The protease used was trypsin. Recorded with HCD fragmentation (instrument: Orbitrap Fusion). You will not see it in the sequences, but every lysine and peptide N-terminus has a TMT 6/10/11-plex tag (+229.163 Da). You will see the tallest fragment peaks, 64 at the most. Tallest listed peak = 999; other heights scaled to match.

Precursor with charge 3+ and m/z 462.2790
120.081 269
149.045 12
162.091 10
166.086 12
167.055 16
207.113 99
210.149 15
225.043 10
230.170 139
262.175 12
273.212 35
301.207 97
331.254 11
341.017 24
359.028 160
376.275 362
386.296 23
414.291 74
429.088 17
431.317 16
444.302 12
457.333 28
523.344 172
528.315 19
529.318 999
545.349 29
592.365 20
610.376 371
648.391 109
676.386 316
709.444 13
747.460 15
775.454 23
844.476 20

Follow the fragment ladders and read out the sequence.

The neutral mass of the precursor (m/z 462.2790, 3+) is 1383.815 Da.

Beginning at water plus a proton (19.018), read the y ions from the C-terminus:
y1 376.275: +357.257 = K(+229.16)
y2 523.344: +147.069 = F
y3 610.376: +87.032 = S
y4 709.444: +99.068 = V
Taking the last y ion from MH+ leaves 675.38 = a stretch that the mass alone does not identify

b ladder, read from the N-terminal end, beginning with a proton (1.007):
b1 301.207: +300.200 = A with the terminal +229.16
b2 414.291: +113.084 = L/I
b3 529.318: +115.027 = D
b4 676.386: +147.068 = F
b5 775.454: +99.068 = V
Spacing between the final b ion and MH+ minus water: 591.36 = a stretch that the mass alone does not identify

This spectrum was matched to AIDFVSFK, which has a computed mass of 1383.817 Da. The mass differences alone cannot distinguish L from I.

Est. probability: 99%
Annotated peaks:
y(1): 376.28
y(2): 523.34
y(2)^2: 262.18
y(3): 610.38
y(4): 709.44
b(1): 301.21
b(2): 414.29
b(3): 529.32
b(4): 676.39
b(5): 775.45
y(3)-18: 592.37
b(6)-18: 844.48
a(1): 273.21
a(2): 386.30
a(4): 648.39
a(5): 747.46
imm(F): 120.08
whole tag: 230.17